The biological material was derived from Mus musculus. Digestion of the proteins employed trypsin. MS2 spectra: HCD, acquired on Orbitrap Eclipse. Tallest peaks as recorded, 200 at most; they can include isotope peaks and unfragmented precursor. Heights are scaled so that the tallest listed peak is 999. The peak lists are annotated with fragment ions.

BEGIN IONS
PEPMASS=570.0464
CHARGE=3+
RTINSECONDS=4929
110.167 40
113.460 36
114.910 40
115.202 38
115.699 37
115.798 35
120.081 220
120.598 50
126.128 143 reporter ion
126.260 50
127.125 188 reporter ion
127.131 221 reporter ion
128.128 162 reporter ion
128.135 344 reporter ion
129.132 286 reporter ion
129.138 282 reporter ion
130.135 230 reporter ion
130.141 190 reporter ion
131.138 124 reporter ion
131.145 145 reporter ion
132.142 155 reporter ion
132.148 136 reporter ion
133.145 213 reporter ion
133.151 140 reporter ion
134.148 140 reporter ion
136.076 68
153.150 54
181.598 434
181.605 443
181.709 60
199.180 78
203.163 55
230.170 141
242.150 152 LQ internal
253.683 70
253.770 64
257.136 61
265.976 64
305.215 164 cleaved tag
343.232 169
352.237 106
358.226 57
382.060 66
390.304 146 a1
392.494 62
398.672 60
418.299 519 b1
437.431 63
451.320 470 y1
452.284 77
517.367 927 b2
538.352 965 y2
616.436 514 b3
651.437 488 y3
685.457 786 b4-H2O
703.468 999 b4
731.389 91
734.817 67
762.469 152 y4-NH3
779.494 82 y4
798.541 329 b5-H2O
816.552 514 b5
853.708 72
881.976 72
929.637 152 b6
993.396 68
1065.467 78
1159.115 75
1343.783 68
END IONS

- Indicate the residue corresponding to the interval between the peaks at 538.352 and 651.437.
  The gap is 113.085, which matches leucine or isoleucine (L/I), residue mass 113.084.

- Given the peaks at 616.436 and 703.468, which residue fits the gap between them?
  Observed 87.032, residue mass 87.032, matched to serine (S).

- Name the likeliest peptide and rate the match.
  [+304.2071]-LVVSLLQLSK[+304.2071]
How sure: 0.99

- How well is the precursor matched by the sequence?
  That is an error of +1.1 ppm, since the calculated m/z is 570.0458.

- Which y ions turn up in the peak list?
  y1, y2, y3 and y4.

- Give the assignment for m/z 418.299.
  m/z 418.299 is labelled b1, which refers to the first residue (L), charge 1+.

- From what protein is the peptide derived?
  Serine-protein kinase ATM (Atm, Q62388), residues 1653 to 1662.